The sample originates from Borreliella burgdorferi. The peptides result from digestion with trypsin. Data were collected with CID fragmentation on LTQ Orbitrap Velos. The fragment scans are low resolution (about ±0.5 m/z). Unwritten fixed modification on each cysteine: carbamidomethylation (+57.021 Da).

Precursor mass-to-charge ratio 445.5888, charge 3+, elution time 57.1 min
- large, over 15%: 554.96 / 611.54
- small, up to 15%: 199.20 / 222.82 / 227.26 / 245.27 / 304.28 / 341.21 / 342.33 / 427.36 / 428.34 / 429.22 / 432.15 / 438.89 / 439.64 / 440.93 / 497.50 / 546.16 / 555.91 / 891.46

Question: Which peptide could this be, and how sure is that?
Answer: ILDLPHSDLRR 99%

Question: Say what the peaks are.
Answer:
199.20 a2
222.82 y3(2+)
227.26 b2
342.33 b3
440.93 y7(2+)
497.50 y8(2+)
554.96 y9(2+)
611.54 y10(2+)
891.46 b8

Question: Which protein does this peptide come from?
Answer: Glyceraldehyde-3-phosphate dehydrogenase (gap, P46795), residues 188 to 198.

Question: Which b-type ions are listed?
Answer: b2, b3 and b8.

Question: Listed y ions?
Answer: y3, y7, y8, y9 and y10.

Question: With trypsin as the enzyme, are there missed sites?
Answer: Missed after R10; count 1.